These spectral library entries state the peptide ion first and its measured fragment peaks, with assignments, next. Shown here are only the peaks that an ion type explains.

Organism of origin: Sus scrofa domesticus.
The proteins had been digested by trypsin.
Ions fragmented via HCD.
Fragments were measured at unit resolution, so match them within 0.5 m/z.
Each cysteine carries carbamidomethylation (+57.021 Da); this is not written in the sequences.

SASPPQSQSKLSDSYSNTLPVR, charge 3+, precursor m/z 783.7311
    131.14 [19] = a2
    136.16 [6] = Y immonium
    157.16 [16] = y1-H2O
    159.06 [23] = b2
    175.11 [10] = y1
    246.06 [12] = b3
    354.21 [7] = y3-NH3
    371.18 [32] = y3
    372.25 [6] = y3 13C
    484.32 [11] = y4
    585.30 [14] = y5
    669.77 [11] = y18+++
    699.47 [21] = y6
    700.32 [8] = y6 13C
    702.26 [100] = y19+++
    774.95 [7] = y14-H2O++
    786.47 [44] = y7
    787.51 [10] = y7 13C
    891.73 [15] = y16++
    949.52 [19] = y8
    950.59 [6] = y8 13C
    955.64 [7] = y17++
    1004.24 [81] = y18++
    1036.57 [15] = y9
    1037.50 [10] = y9 13C
    1052.78 [71] = y19++
    1096.37 [17] = y20++
    1151.62 [11] = y10
    1152.56 [6] = y10 13C
    1238.62 [18] = y11
    1239.63 [9] = y11 13C
    1351.72 [6] = y12
Posterior probability: 99%

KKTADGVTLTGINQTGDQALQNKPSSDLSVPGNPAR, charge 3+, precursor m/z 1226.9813
    175.19 [16] = y1
    257.16 [25] = b2
    343.15 [25] = y3
    456.23 [61] = y9++
    496.31 [16] = y5-H2O
    537.29 [19] = b11++
    544.24 [52] = b5
    545.20 [16] = b5 13C
    601.29 [14] = b6
    611.32 [82] = y6
    612.19 [30] = y6 13C
    700.28 [26] = b7
    797.31 [19] = y8
    910.43 [27] = y9
    914.55 [22] = b9
    925.82 [26] = y18++
    1015.40 [19] = b10
    1112.53 [26] = y11
    1126.74 [15] = y22++
    1128.03 [21] = b22++
    1181.56 [14] = y12-H2O or y23-H2O++
    1220.86 [45] = prec-H2O+++
    1296.68 [100] = y13
    1297.63 [49] = y13 13C
    1332.93 [55] = y26++
Posterior probability: 99%

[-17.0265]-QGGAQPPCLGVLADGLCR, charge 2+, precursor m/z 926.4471
    175.22 [13] = y1
    269.12 [29] = a4
    297.12 [36] = b4
    425.22 [16] = b5
    505.23 [56] = y4
    522.26 [14] = b6
    617.32 [10] = y11++
    620.35 [9] = y5
    691.24 [16] = y6
    714.28 [100] = y13++
    804.35 [26] = y7
    805.34 [14] = y7 13C
    903.45 [12] = y8
    960.45 [47] = y9
    1073.70 [23] = y10
    1074.67 [11] = y10 13C
    1233.65 [10] = y11
    1330.62 [21] = y12
    1427.77 [31] = y13
    1428.70 [32] = y13 13C
Posterior probability: 99%

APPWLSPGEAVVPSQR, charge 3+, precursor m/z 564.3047
    141.16 [9] = a2
    169.15 [6] = b2
    175.22 [8] = y1
    244.20 [26] = y4++
    343.41 [8] = y6++
    469.27 [6] = y4-H2O
    487.21 [100] = y4
    488.18 [30] = y4 13C
    504.15 [11] = b10++
    586.32 [38] = y5
    587.24 [14] = y5 13C
    652.20 [8] = b6
    685.49 [14] = y6
    756.41 [6] = y7
    935.47 [20] = b9
    936.42 [12] = b9 13C
    1006.48 [26] = b10
    1105.62 [16] = b11
    1106.64 [11] = b11 13C
Posterior probability: 99%

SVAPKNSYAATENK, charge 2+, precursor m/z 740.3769
    129.16 [57] = y1-H2O
    147.11 [11] = y1
    159.08 [62] = a2
    169.09 [5] = b2-H2O
    187.14 [52] = b2
    243.19 [7] = y2-H2O
    244.10 [14] = y2-NH3
    258.21 [14] = b3
    261.09 [38] = y2
    355.11 [6] = b4
    372.26 [8] = y3-H2O
    390.21 [9] = y3
    491.27 [17] = y4
    562.32 [16] = y5
    563.43 [20] = y10++
    579.43 [6] = b6-H2O
    612.06 [100] = y11++
    633.33 [17] = y6
    634.42 [5] = y6 13C
    647.58 [53] = y12++
    731.32 [8] = prec-H2O++
    732.26 [42] = prec-NH3++
    796.44 [7] = y7
    883.38 [16] = y8
    884.40 [7] = y8 13C
    918.55 [4] = b9
    980.49 [5] = y9-NH3
    997.47 [36] = y9
    998.45 [22] = y9 13C
    1107.60 [5] = y10-H2O
    1125.59 [14] = y10
    1126.56 [9] = y10 13C
    1205.58 [7] = y11-NH3
    1222.65 [33] = y11
    1223.69 [26] = y11 13C
    1293.65 [9] = y12
    1294.65 [5] = y12 13C
Posterior probability: 99%